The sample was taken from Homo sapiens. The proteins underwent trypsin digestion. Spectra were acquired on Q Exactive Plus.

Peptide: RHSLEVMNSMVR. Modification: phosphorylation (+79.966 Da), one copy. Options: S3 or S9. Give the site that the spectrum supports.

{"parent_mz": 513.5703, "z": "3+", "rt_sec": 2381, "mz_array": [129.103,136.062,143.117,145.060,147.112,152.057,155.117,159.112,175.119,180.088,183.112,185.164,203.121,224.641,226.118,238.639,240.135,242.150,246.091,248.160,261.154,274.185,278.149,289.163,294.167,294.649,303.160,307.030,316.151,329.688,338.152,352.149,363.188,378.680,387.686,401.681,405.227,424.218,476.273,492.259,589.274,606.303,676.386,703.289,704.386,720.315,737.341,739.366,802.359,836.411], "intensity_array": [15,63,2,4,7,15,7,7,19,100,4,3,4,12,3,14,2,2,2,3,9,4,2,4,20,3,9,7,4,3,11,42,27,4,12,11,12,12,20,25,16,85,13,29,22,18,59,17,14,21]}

The position is S3, as in RHS[Phospho]LEVMNSMVR. A modification at S3 accounts for b5²⁺ at 352.149, b5 at 703.289 and y6 at 737.341, whereas one at S9 does not.

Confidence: confident, 99%
Identified fragments: 175.119 (y1), 238.639 (b4-H3PO4²⁺), 246.091 (MN internal), 274.185 (y2), 294.167 (b2), 294.649 (y5-H2O²⁺), 303.160 (b5-H3PO4²⁺), 352.149 (b5²⁺), 363.188 (b3-H3PO4), 401.681 (b6²⁺), 405.227 (y3), 476.273 (b4-H3PO4), 492.259 (y4), 589.274 (y5-NH3), 606.303 (y5), 703.289 (b5), 704.386 (b6-H3PO4), 720.315 (y6-NH3), 737.341 (y6), 802.359 (b6), 836.411 (y7)